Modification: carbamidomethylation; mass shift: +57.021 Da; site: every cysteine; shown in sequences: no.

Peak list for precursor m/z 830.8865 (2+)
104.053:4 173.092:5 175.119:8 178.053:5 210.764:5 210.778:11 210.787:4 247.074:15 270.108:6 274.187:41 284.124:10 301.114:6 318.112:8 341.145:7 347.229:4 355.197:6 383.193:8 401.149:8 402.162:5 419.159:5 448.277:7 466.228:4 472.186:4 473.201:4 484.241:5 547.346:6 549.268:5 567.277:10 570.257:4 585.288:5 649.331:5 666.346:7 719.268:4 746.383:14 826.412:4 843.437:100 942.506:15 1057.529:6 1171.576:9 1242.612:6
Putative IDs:
#1 MDATANDVPPPYDVR | confident
Mods: none | Elemental formula: C71H109N19O25S | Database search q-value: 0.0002 | Stretches of unproven order: M1-D2, P11-D13
Assignments: 843.437 [y7]; 274.187 [y2]; 247.074 [b2]; 942.506 [y8]; 746.383 [y6]; 1171.576 [y10]; 318.112 [b3]; 401.149 [b4-H2O]; 175.119 [y1]; 1057.529 [y9]; 301.114 [int. AND]; 1242.612 [y11]; 402.162 [int. TAND]; 419.159 [b4]; 173.092 [int. AT]; 649.331 [y5]; 719.268 [b7]; 472.186 [b5-H2O]; 104.053 [immonium M]; 570.257 [int. PPPYD]; 473.201 [int. PPYD]; 826.412 [y7-NH3]

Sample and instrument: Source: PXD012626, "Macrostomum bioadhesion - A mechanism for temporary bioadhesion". Species sampled: Macrostomum lignano. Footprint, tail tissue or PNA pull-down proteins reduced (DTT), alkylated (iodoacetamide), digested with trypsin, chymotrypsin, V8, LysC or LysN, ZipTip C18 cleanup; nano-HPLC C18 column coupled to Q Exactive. The sample: strain: DV1; material: tail tissue; extract: deglycosylated. The protease used was trypsin. Instrument: Q Exactive; fragmentation: HCD.